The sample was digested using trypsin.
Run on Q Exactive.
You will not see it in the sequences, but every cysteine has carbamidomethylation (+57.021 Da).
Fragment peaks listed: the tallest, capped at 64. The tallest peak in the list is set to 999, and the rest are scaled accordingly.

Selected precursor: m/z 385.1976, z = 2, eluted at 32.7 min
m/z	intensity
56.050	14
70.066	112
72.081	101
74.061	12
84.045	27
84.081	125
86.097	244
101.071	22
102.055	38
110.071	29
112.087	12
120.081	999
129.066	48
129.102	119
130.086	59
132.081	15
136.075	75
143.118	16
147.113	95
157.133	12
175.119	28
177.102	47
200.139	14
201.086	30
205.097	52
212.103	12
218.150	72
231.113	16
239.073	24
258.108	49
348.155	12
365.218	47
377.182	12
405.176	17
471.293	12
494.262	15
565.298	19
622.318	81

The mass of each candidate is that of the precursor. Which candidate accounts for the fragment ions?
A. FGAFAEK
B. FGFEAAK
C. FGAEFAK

C
Looking at matched b and y ions, we get 5 for A, 5 for B and 8 for C.

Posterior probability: 99%
Assignments: {"imm E-H2O": 84.05, "imm K-NH3": 84.08, "int. GA-CO": 101.07, "imm E": 102.06, "imm F": 120.08, "int. GA": 129.07, "y1-H2O+": 129.10, "y1-NH3+": 130.09, "y1+": 147.11, "a2+": 177.10, "y2-H2O+": 200.14, "int. AE": 201.09, "b2+": 205.10, "y2+": 218.15, "int. GAE": 258.11, "int. AEF": 348.16, "y3+": 365.22, "a4+": 377.18, "b4+": 405.18, "y4+": 494.26, "y5+": 565.30, "y6+": 622.32}